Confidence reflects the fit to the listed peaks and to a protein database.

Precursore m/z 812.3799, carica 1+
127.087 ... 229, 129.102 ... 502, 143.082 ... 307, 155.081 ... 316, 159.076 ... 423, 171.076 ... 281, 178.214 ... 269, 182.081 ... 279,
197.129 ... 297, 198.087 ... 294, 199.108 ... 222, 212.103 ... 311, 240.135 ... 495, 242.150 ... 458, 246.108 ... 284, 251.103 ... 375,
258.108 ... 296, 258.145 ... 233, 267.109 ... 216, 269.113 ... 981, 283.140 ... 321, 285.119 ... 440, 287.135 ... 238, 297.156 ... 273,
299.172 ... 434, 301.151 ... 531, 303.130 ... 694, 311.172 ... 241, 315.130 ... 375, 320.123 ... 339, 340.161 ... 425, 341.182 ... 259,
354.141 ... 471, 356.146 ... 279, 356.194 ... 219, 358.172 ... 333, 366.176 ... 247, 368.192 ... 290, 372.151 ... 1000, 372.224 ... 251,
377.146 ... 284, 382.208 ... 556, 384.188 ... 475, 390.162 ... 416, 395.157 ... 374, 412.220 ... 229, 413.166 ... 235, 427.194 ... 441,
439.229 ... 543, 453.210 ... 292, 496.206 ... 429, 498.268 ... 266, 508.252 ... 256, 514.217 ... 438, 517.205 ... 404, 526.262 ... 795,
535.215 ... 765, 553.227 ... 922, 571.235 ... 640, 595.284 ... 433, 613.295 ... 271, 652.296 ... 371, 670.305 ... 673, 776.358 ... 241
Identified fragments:
b2: 143.082
y1: 182.081
int(VGT-18): 240.135
b3: 242.150
int(TGS): 246.108
y2-18: 251.103
int(VGT): 258.145
y2: 269.113
b4: 299.172
int(GTGS): 303.130
y3: 356.146
b5-18: 382.208
y4-18: 395.157
y4: 413.166
b6-18: 439.229
y5-18: 496.206
y5: 514.217
b7-18: 526.262
y6-18: 553.227
y6: 571.235
b8-18: 613.295
y7-18: 652.296
y7: 670.305
What it could be:
1) AAVGTGSSY, probability 99%
PTMs: none | Chemical formula: C34H53N9O14 | Share of listed intensity explained: 43% | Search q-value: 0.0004 | Source protein: Transcription factor JunB (JUNB, P17275) | Species: Homo sapiens | Observed mass: 811.373 Da

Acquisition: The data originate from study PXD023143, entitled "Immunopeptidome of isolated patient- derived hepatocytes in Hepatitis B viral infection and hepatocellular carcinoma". The sample was taken from Homo sapiens. The sample: extract: HLA-I bound peptides (immunoprecipitation). No protease was used to prepare these peptides. Fragmentation by HCD; spectra measured on Orbitrap Fusion Lumos.